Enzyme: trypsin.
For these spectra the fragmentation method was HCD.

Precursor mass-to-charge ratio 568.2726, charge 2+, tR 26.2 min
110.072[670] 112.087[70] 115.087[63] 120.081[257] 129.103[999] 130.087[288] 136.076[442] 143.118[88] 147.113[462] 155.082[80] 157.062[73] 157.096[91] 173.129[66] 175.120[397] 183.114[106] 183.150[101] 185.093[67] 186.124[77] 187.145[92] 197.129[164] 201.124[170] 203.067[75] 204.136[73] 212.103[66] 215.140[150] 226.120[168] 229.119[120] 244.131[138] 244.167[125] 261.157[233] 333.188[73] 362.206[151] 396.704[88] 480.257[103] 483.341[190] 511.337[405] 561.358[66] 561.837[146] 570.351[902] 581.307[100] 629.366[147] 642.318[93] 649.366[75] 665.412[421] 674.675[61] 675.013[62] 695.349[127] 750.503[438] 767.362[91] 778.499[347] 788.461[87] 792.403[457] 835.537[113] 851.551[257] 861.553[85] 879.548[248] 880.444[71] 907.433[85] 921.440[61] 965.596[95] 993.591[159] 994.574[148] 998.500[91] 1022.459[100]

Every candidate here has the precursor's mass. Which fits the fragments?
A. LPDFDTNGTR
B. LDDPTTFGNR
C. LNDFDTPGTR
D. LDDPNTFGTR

Result: D, LDDPNTFGTR.

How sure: 99%
Matched peaks:
112.087  immonium R-NH3
120.081  immonium F
175.120  y1
201.124  a2
229.119  b2
333.188  y3
396.704  y7^2
480.257  y4
581.307  y5
695.349  y6
792.403  y7
907.433  y8
1022.459  y9